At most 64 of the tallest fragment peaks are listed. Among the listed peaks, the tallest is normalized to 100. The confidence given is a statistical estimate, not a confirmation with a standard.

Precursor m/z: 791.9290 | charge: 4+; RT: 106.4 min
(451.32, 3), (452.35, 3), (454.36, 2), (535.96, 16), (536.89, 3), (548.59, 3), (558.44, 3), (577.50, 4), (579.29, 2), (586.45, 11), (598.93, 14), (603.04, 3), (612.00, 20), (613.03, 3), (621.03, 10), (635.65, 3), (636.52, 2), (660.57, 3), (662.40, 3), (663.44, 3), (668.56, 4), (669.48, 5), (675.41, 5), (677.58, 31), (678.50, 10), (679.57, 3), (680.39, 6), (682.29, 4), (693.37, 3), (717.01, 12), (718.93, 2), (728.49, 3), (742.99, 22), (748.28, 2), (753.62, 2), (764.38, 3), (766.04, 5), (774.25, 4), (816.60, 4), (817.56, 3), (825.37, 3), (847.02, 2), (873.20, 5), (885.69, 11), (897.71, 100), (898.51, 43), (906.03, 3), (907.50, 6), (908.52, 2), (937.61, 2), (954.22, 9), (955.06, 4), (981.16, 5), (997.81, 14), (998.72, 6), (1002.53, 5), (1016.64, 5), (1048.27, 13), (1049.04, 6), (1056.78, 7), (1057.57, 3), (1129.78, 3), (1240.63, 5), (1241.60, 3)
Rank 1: (tmtpro)-FEVLNYTSIPIFLPEVTIGAHQTDR (90%)
Modified residues: a TMTpro tag on the N-terminus | Theoretical neutral mass: 3163.6878 Da | Mass error: -0.3 ppm | From protein: NADH dehydrogenase [ubiquinone] 1 alpha subcomplex subunit 10, mitochondrial (NDUFA10, O95299) | Protein positions: 302-326 | Species: Homo sapiens | Residues whose order the peaks leave open: F1-V3, L4-N5, P10-F12, L13-R25
Explained peaks:
y(16)²⁺ or y(8): 897.71
b(6)²⁺: 535.96
y(16)³⁺: 598.93
y(18)²⁺: 997.81
y(19)²⁺: 1048.27
b(7)²⁺: 586.45
y(17)²⁺: 954.22
b(3): 680.39
b(5): 907.50
y(20)²⁺: 1129.78
b(5)+i: 908.52
y(13)²⁺: 718.93

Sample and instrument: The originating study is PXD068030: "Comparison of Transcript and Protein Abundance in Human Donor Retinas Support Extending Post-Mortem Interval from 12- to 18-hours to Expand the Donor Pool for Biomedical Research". The sample under study is from Homo sapiens. Sample details: material: retina (macular punch inferior to fovea); mixed in multiplex: post-mortem interval 12 h and 18 h, 7 donors; fraction: high pH fraction 34% acetonitrile. The digest was prepared with trypsin. Instrument: Orbitrap Eclipse, CID. Fragment masses are of low resolution, good to about 0.5 m/z.